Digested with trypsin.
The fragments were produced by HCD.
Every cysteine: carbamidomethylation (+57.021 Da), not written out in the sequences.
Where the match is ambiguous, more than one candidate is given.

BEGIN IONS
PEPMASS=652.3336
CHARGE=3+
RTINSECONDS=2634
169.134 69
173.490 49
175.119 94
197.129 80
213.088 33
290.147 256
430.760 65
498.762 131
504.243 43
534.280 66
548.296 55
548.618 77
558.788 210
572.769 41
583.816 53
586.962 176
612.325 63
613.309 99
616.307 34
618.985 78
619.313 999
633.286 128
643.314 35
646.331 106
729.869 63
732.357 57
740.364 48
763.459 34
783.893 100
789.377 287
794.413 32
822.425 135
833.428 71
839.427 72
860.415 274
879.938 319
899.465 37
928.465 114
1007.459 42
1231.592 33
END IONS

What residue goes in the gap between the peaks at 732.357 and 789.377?
Spacing 57.020 -> glycine (G), residue mass 57.021.

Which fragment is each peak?
y1 at 175.12, y2 at 290.15, y4 at 504.24, y5 at 633.29, y6 at 732.36, y7 at 789.38, y8 at 860.42, y11 2+ at 558.79, y12 at 1231.59, y12 2+ at 616.31, y14 2+ at 729.87, y16 2+ at 822.43, y16 3+ at 548.62, y17 2+ at 879.94, y17 3+ at 586.96, y18 2+ at 928.47, y18 3+ at 619.31, b2 at 197.13, b8 at 839.43, b11 2+ at 548.30, b12 2+ at 583.82, b13 2+ at 612.33, b17 2+ at 833.43, a2 at 169.13, precursor-H2O 3+ at 646.33, int PN[+0.9840] at 213.09

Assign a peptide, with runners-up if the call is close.
VPN[+0.9840]GKNLDAGKAGVEVDDR - confident, 98%